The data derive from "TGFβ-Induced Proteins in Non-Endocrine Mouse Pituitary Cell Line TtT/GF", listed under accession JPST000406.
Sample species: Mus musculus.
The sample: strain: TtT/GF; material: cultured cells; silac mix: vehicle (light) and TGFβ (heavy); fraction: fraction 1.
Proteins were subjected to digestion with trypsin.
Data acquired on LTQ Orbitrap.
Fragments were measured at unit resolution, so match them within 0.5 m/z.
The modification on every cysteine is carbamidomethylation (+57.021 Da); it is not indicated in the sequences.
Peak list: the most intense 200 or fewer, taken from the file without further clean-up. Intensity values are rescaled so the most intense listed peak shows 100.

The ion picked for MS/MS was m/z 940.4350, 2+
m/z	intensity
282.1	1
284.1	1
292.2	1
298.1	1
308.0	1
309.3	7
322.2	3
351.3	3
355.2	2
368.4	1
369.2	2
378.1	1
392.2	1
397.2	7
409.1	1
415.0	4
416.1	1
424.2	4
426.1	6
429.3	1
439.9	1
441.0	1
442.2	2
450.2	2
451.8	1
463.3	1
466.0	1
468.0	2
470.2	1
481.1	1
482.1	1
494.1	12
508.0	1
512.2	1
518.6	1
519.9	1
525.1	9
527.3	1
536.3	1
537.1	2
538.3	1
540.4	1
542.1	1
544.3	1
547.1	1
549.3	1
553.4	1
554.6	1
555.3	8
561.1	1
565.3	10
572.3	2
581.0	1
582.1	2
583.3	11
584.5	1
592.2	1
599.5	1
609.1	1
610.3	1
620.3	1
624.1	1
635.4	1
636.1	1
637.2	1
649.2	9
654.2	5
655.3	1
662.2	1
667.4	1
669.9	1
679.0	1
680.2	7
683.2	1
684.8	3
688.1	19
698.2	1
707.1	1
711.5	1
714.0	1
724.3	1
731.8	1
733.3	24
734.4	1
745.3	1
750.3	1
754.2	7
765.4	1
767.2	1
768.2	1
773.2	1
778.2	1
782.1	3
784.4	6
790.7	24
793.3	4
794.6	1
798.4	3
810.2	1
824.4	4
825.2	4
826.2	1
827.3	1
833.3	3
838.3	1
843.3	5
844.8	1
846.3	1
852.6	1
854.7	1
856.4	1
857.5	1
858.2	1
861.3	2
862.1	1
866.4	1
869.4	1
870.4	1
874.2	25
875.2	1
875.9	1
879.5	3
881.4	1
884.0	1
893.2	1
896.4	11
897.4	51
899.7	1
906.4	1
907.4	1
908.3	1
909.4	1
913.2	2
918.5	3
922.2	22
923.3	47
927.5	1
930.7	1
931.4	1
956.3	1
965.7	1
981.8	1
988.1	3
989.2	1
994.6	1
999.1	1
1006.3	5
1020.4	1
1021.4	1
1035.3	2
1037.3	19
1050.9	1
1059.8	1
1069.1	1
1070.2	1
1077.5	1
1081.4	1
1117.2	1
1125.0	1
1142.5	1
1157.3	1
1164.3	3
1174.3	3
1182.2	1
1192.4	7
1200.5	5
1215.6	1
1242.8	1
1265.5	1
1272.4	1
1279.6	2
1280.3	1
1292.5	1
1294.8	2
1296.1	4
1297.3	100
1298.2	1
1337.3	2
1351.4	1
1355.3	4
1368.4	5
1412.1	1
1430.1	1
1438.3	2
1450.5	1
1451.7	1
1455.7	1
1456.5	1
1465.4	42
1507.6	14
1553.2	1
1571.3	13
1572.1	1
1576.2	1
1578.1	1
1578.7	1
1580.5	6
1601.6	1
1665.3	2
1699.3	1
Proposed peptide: EGIDPAPYYWYTDQR(+6.02)
Probability: 99%
Elemental formula: C81[13C]6H116N20O27; Share of listed intensity explained: 50%; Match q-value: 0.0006; From protein: Asparagine--tRNA ligase, cytoplasmic (Nars1, Q8BP47); Protein positions: 503-517; Stretches of unproven order: E1-I3, D13-R15
What each peak is: y9 (1297.3); y11 (1465.4); y6 (874.2); y11^2 (733.3); y12^2 (790.7); y7 (1037.3); y5 (688.1); b5-H2O (494.1); b6 (583.3); b6-H2O (565.3); y9^2 (649.2); y4 (525.1); b10 (1192.4); b7 (680.2); y12 (1580.5); b9 (1006.3); y10 (1368.4); y8 (1200.5); b8 (843.3); b11 (1355.3); b8-H2O (825.2); y3 (424.2); b4 (415.0); y10^2 (684.8); b10-H2O (1174.3); a10 (1164.3); b11-H2O (1337.3); b4 iso1 (416.1); y6 iso1 (875.2); b8-H2O iso1 (826.2); y9 iso1 (1298.2)